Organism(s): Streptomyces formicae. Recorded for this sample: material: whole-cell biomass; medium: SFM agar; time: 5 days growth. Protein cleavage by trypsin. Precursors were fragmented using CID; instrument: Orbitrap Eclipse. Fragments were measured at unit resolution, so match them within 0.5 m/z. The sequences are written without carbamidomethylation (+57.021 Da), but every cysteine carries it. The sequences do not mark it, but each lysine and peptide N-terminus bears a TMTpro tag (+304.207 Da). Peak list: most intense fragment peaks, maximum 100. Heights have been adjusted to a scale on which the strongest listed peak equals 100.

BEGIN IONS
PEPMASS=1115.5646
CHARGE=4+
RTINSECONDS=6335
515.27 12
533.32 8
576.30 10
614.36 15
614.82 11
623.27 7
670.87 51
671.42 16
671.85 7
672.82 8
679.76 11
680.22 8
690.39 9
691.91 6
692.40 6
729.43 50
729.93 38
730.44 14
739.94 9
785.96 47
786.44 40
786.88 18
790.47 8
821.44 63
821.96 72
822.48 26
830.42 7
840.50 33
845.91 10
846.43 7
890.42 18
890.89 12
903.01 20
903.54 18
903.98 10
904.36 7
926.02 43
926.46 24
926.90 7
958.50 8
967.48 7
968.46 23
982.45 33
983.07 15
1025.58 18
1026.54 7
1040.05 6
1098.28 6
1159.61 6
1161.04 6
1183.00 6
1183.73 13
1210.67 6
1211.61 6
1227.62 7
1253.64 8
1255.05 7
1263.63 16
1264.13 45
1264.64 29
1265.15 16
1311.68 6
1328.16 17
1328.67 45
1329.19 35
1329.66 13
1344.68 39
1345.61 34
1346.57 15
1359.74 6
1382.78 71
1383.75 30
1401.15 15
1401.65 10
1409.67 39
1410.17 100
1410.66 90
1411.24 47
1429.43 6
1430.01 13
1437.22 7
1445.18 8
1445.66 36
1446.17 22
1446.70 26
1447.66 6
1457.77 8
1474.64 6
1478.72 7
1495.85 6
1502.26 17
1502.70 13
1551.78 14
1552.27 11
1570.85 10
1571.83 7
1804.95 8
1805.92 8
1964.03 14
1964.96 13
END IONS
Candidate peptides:
* DLPAEQAESIVIAYEPVWAIGTGEVATPEDAQEVCGAIR (confidence 90%)
Elemental formula: C190[13C]7H309N47[15N]2O66S; Explained intensity: 24%; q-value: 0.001; Source protein: Triosephosphate isomerase (tpiA, A0A291Q5X7); Position in protein: 162-200; Protein's organism: Streptomyces formicae; Precursor neutral mass: 4458.229 Da; Order not shown by the fragments: D1-L2, P3-E5, A7-V11, P16-A26, P28-V34, C35-R39
What each peak is: b2-H2O or b7 2+ (515.27), b2 (533.32), y5 (576.30), y12 2+ (672.82), b11 2+ (729.43), b12 2+ (785.96), b5 (830.42), b6 (958.50), b9-H2O (1227.62), y24 2+ (1263.63), y25 2+ (1328.16), y12 (1344.68), y12 isotope (1345.61), y26 2+ (1410.17), y27 2+ (1445.18), y13 (1445.66), b11 (1457.77), b12 (1570.85), b12 isotope (1571.83), b14 (1804.95), b14 isotope (1805.92), y37 2+ (1964.03)